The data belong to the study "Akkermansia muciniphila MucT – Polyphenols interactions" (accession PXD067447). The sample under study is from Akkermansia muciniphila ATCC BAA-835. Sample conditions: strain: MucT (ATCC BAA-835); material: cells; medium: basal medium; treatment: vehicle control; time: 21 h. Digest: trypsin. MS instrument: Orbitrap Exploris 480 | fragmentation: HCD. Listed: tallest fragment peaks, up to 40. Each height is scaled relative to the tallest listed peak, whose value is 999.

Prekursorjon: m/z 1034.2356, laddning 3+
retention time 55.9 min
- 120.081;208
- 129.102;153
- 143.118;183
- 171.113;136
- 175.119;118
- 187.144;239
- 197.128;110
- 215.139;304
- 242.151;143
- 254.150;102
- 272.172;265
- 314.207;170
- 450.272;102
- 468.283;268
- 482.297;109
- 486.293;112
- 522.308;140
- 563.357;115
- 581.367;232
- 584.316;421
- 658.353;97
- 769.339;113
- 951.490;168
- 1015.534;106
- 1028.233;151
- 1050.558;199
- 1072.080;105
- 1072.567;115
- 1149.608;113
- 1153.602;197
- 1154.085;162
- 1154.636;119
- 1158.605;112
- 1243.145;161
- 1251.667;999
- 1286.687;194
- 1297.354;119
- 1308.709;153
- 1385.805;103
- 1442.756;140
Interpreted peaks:
m/z 143.118: int(VA-28)
m/z 171.113: int(VA)
m/z 175.119: y1
m/z 187.144: a2
m/z 197.128: b2-18
m/z 215.139: b2
m/z 314.207: b3
m/z 468.283: b5-18
m/z 486.293: b5
m/z 522.308: y4
m/z 581.367: b6-18
m/z 658.353: int(PVYLNA)
m/z 951.490: y8
m/z 1015.534: y19^2+
m/z 1028.233: precursor-18^3+
m/z 1050.558: y9
m/z 1072.080: y20^2+
m/z 1153.602: y21^2+
m/z 1243.145: y23-17^2+
m/z 1251.667: y23^2+
m/z 1286.687: y11
m/z 1442.756: y13
Top candidate: TLVATLPVYLNALTGMGVHVVTVNDYLAR, 0.99
PTMs: none | Precursor mass error: +1.9 ppm | Share of listed intensity explained: 62% | Taxon: Akkermansia muciniphila | Observed mass: 3099.685 Da | Order not fixed by the main ion series: T1-L2, A4-T5, P7-V8, N11-M16, G17-V18, H19-V20, T22-D25, Y26-A28